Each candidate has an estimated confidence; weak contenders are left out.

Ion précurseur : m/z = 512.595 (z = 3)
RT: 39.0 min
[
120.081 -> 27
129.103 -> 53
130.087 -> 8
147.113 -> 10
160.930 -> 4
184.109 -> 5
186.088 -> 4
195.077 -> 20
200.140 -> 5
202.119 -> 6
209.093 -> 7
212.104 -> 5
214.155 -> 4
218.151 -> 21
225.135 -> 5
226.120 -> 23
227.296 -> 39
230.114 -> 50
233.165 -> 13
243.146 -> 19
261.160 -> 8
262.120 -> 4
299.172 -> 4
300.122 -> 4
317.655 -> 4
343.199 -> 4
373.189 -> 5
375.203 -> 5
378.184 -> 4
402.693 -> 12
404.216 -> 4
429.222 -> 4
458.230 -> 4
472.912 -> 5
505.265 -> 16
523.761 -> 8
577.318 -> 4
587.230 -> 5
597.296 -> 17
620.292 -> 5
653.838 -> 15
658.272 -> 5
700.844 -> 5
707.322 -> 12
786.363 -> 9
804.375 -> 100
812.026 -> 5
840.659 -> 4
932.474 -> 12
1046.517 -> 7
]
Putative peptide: TQLFNKPSDTGEAK (very high, 99%)
Modified residues: none; Chemical formula: C66H106N18O24; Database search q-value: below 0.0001; Observed mass: 1534.763 Da; Residues whose order the peaks leave open: T1-Q2, G11-E12
Peak annotations:
120.081 → immonium F
129.103 → y1-H2O
130.087 → y1-NH3
147.113 → y1
200.140 → y2-H2O
202.119 → a2
212.104 → b2-H2O
218.151 → y2
230.114 → b2
233.165 → internal-LF-CO
243.146 → internal-NK
261.160 → internal-LF
262.120 → internal-FN
300.122 → internal-PSD
343.199 → b3
375.203 → internal-LFN
402.693 → y8²⁺
404.216 → y4
458.230 → y9-NH3²⁺
505.265 → y5
523.761 → y10²⁺
587.230 → internal-PSDTGE
597.296 → y11²⁺
620.292 → y6
653.838 → y12²⁺
707.322 → y7
786.363 → y8-H2O
804.375 → y8
932.474 → y9
1046.517 → y10

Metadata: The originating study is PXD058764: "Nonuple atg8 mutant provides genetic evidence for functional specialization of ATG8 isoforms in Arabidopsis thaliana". Taxonomy: Arabidopsis thaliana. Sample details: strain: Col-0; material: seedlings, 7-day-old; extract: streptavidin pull-down of biotinylated proteins, on-bead trypsin digest. The peptides result from digestion with trypsin. Peptides were fragmented with HCD and the spectra were recorded on Orbitrap Exploris 480.